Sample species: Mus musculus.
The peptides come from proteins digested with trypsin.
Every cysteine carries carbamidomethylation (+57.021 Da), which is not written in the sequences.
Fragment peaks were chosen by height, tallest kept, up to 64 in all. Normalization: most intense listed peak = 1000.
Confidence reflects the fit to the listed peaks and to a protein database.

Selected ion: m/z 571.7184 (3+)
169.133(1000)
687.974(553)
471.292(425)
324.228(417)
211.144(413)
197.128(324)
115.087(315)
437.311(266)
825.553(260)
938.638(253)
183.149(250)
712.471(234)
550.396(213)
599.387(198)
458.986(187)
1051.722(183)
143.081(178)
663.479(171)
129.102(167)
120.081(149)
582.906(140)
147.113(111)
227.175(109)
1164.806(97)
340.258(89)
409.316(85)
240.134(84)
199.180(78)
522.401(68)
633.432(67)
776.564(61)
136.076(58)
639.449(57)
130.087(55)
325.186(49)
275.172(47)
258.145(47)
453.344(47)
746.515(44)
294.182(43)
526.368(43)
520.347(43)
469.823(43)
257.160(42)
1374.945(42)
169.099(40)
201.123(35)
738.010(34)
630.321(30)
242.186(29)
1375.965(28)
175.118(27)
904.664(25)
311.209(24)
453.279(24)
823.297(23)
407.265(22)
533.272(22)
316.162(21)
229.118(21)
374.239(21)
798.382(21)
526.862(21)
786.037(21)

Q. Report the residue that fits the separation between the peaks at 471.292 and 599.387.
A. The gap equals 128.095 and corresponds to lysine (K), which has a residue mass of 128.095.

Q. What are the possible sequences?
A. AAPVPLLLLILKPVQK (high, 99%)

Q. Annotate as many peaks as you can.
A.
115.087 a2
129.102 y1-H2O
130.087 y1-NH3
143.081 b2
147.113 y1
169.099 internal-AP
169.133 internal-PV-CO
183.149 internal-PL-CO
197.128 internal-PV
199.180 internal-LL-CO
211.144 internal-PL
227.175 internal-LL
240.134 b3
242.186 internal-LK
257.160 y2-H2O
258.145 y2-NH3
275.172 y2
294.182 internal-PVP
324.228 internal-PLL
325.186 internal-PVQ
340.258 internal-LLL
374.239 y3
407.265 internal-PVPL
437.311 internal-PLLL
453.279 y4-H2O
453.344 internal-LLLL
469.823 y8++
471.292 y4
520.347 internal-PVPLL
526.368 y9++
550.396 internal-PLLLL
582.906 y10++
599.387 y5
633.432 internal-PVPLLL
639.449 y11++
663.479 internal-PLLLLI
687.974 y12++
712.471 y6
786.037 y14++
825.553 y7
938.638 y8
1051.722 y9
1164.806 y10
1374.945 y12

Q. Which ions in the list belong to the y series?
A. y1, y2, y3, y4, y5, y6, y7, y8, y9, y10, y11, y12 and y14.